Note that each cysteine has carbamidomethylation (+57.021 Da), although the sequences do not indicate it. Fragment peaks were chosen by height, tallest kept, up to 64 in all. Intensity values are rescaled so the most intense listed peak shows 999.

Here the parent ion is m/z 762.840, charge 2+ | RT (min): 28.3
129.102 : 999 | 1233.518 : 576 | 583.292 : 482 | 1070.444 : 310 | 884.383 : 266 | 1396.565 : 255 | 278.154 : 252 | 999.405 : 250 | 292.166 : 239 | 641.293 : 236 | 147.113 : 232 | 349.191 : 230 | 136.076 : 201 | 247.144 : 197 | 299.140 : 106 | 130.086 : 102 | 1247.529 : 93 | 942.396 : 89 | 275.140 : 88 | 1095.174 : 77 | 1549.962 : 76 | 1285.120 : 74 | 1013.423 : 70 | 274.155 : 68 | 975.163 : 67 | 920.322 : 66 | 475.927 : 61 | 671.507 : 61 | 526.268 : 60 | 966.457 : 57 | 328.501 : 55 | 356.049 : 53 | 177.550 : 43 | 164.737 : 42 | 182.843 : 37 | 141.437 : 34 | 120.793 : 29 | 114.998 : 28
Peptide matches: {"KYYADGEDAYAMK": 0.99}
Formula: C68H97N15O23S
Calculated monoisotopic mass: 1523.6602 Da
Backbone bonds with an ion: 10 of 12
Assigned peaks:
129.102 : 999 [y1-H2O] | 1233.518 : 576 [y11] | 583.292 : 482 [y5] | 1070.444 : 310 [y10] | 884.383 : 266 [y8] | 1396.565 : 255 [y12] | 278.154 : 252 [y2] | 999.405 : 250 [y9] | 292.166 : 239 [b2] | 641.293 : 236 [b5] | 147.113 : 232 [y1] | 349.191 : 230 [y3] | 136.076 : 201 [immonium Y] | 247.144 : 197 [?] | 299.140 : 106 [?] | 130.086 : 102 [y1-NH3] | 1247.529 : 93 [b11] | 942.396 : 89 [?] | 275.140 : 88 [b2-NH3] | 1095.174 : 77 [?] | 1549.962 : 76 [?] | 1285.120 : 74 [?] | 1013.423 : 70 [b9] | 274.155 : 68 [b2-H2O] | 975.163 : 67 [?] | 920.322 : 66 [?] | 475.927 : 61 [?] | 671.507 : 61 [?] | 526.268 : 60 [b4] | 966.457 : 57 [?] | 328.501 : 55 [?] | 356.049 : 53 [?] | 177.550 : 43 [?] | 164.737 : 42 [?] | 182.843 : 37 [?] | 141.437 : 34 [?] | 120.793 : 29 [?] | 114.998 : 28 [?]

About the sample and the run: In terms of species, the sample is from Homo sapiens. Peptide fragmentation: HCD.